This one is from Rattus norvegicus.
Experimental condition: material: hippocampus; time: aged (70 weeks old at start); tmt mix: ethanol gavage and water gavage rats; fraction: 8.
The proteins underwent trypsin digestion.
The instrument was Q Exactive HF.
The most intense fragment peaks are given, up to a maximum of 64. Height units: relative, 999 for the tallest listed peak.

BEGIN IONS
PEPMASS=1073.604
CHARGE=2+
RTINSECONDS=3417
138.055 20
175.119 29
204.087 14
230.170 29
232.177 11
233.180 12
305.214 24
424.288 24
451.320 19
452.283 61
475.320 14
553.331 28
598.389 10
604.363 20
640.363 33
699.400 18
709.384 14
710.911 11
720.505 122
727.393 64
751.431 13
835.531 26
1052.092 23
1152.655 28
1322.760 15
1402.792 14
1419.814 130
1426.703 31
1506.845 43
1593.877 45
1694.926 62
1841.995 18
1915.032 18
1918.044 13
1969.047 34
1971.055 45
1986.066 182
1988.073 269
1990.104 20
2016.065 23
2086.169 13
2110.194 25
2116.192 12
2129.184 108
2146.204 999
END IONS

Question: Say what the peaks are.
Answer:
y1 +R: 175.119
y3 +LK[TMTpro]: 720.505
y4 +D: 835.531
y7 +STE: 1152.655
y9 +GL: 1322.760
y10 +P: 1419.814
y11 +S: 1506.845
y12 +S: 1593.877
y13 +T: 1694.926
b1 +[TMTpro]-F: 452.283
b2 +T: 553.331
b3 +S: 640.363
b4 +S: 727.393
b11: 1426.703
y10-NH3: 1402.792
b4-H2O: 709.384
a1: 424.288
a4: 699.400
precursor: 2146.204
intact tag: 305.214

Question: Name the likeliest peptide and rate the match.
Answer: [TMTpro]-FTSSPGLSTEDLK[TMTpro]R (confidence 99%)

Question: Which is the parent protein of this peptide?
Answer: Peripheral plasma membrane protein CASK (Cask, Q62915), residues 48 to 61.

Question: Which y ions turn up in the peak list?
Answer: y1, y3, y4, y7, y9, y10, y11, y12 and y13.

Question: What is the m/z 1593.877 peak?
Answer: The annotation at m/z 1593.877 is y12, which stands for the last 12 residues (SSPGLSTEDLKR), charge 1+.

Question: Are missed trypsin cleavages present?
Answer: Missed cleavage count: 1; located after K13.